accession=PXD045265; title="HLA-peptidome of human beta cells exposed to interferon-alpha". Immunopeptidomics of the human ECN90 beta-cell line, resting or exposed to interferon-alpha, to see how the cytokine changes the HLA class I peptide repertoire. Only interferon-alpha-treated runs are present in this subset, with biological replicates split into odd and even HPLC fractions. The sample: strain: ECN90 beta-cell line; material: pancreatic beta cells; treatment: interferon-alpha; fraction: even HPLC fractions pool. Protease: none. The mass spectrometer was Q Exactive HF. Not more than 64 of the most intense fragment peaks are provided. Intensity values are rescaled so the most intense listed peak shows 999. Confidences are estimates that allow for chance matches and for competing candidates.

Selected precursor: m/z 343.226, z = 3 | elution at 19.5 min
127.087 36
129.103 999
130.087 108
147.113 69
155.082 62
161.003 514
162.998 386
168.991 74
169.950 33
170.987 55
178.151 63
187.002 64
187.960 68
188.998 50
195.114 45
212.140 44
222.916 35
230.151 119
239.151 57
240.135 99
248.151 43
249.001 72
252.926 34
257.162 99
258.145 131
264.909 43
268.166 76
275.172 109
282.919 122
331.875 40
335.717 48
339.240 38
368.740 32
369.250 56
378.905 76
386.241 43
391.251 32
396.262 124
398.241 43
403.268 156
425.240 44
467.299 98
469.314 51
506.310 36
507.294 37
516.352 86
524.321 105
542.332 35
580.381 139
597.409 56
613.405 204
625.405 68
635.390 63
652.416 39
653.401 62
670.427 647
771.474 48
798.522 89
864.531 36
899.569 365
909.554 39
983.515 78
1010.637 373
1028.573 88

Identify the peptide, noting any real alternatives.
* KTKGPLKQK [high]

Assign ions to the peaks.
129.10 (y1-H2O), 670.43 (y6), 899.57 (y8), 613.41 (y5), 403.27 (y3), 258.15 (y2-NH3), 396.26 (internal KGPL), 230.15 (b2), 275.17 (y2), 130.09 (y1-NH3), 257.16 (y2-H2O), 467.30 (internal PLKQ), 798.52 (y7), 516.35 (y4), 268.17 (internal GPL), 147.11 (y1), 625.41 (b6), 653.40 (y6-NH3), 597.41 (a6), 335.72 (y6++), 212.14 (b2-H2O), 398.24 (b4-NH3), 386.24 (y3-NH3), 248.15 (b5-NH3++), 339.24 (internal PLK), 864.53 (b8-NH3), 368.74 (b7-NH3++), 391.25 (y7-NH3++)

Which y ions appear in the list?
y1, y2, y3, y4, y5, y6, y7 and y8.

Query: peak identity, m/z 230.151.
It is b2 at m/z 230.151: the first 2 residues (KT), charge 1+.